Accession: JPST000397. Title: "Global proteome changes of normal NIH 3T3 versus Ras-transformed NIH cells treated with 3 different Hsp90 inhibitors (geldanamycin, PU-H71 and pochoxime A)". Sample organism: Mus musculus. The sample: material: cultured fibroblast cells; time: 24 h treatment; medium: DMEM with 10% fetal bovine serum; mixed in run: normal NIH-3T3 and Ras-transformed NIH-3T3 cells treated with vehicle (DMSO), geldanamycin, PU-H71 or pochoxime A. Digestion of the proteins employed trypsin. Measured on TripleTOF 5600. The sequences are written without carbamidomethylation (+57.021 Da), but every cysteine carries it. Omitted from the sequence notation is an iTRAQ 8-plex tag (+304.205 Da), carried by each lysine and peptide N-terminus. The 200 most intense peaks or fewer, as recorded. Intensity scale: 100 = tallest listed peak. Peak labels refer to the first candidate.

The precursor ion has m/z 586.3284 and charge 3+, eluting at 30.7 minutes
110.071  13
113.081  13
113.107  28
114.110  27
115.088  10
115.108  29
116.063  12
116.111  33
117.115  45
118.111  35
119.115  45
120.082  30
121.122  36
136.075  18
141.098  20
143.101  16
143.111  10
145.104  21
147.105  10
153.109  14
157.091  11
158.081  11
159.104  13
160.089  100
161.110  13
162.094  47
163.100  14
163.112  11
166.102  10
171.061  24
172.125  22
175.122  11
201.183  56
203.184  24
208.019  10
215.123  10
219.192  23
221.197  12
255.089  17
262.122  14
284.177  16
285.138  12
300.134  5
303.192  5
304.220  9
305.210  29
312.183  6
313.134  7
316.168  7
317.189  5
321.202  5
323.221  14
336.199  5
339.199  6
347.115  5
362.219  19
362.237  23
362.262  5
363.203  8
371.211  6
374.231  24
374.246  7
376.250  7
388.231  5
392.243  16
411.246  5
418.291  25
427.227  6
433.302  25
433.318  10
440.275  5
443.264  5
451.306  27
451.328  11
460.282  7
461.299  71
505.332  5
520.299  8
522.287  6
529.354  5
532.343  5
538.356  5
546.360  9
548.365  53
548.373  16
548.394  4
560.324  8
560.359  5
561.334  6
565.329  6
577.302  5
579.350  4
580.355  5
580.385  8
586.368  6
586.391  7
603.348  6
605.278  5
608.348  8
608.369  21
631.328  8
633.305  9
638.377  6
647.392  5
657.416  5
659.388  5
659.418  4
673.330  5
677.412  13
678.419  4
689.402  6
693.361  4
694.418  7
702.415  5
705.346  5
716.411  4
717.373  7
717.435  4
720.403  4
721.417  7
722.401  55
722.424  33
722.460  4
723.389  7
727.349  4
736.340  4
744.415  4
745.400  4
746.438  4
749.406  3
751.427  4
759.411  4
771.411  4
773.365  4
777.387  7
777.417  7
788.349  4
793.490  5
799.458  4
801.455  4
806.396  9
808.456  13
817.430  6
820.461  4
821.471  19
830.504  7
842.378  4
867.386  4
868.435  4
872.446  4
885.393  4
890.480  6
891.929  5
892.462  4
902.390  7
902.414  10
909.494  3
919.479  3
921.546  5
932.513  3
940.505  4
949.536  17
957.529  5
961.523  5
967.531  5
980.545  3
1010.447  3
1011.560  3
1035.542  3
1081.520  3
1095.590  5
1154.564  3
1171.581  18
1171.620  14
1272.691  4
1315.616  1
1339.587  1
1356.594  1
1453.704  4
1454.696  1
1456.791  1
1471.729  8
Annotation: 548.373 is y2 +PK | 677.412 is y3 +E | 808.456 is y4 +M | 362.237 is b1 +G | 461.299 is b2 +V | 608.369 is b3 +F | 722.424 is b4 +N | 821.471 is b5 +V | 949.536 is b6 +Q | 919.479 is y5-NH3 | 932.513 is b6-NH3 | 433.302 is a2 | 580.385 is a3 | 694.418 is a4 | 793.490 is a5 | 921.546 is a6 | 305.210 is whole tag | 113.107 is reporter | 114.110 is reporter | 115.108 is reporter | 116.111 is reporter | 117.115 is reporter | 118.111 is reporter | 119.115 is reporter | 121.122 is reporter | 678.419 is y3 M+1
Ranked matches:
  GVFNVQMEPK [99%]
Mods: only the fixed ones
Molecular formula: C65[13C]14H129N19[15N]2O21S
Share of listed intensity explained: 28%
Source protein: Eukaryotic translation initiation factor 2 subunit 1 (Eif2s1, Q6ZWX6)
Species: Mus musculus
Neutral mass: 1755.963 Da
Order taken from the database: P9-K10